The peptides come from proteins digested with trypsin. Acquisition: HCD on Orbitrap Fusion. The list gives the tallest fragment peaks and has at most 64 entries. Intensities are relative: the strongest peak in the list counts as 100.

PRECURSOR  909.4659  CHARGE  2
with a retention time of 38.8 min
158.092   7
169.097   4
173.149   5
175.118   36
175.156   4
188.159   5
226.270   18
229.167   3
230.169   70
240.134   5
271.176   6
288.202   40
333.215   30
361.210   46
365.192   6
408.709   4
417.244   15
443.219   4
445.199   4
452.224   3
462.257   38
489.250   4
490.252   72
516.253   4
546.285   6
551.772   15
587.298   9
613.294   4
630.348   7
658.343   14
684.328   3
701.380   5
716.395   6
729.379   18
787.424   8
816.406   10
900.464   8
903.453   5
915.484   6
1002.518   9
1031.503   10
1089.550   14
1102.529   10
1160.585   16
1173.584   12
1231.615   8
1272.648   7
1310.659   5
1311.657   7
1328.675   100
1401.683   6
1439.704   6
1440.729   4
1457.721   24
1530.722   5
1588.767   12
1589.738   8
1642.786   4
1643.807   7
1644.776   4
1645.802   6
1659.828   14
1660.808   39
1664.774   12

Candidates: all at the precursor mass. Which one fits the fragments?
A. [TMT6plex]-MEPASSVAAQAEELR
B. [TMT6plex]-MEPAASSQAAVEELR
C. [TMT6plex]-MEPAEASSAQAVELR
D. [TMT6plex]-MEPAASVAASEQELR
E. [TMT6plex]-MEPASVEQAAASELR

Option B. In terms of matched b and y ions, the counts are 20 for A, 27 for B, 15 for C, 21 for D and 15 for E.

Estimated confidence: firm, 99%
Labelled peaks: 158.092 = y1-NH3; 169.097 = int. PA; 175.118 = y1; 230.169 = tag ion; 240.134 = int. PAA; 271.176 = y2-NH3; 288.202 = y2; 333.215 = a1; 361.210 = b1; 417.244 = y3; 462.257 = a2; 490.252 = b2; 546.285 = y4; 587.298 = b3; 630.348 = a4; 658.343 = b4; 701.380 = a5; 716.395 = y6; 729.379 = b5; 787.424 = y7; 816.406 = b6; 900.464 = precursor-H2O^2+; 903.453 = b7; 915.484 = y8; 1002.518 = y9; 1031.503 = b8; 1089.550 = y10; 1102.529 = b9; 1160.585 = y11; 1173.584 = b10; 1231.615 = y12; 1272.648 = b11; 1310.659 = y13-H2O; 1311.657 = y13-NH3; 1328.675 = y13; 1401.683 = b12; 1439.704 = y14-H2O; 1457.721 = y14; 1530.722 = b13; 1643.807 = b14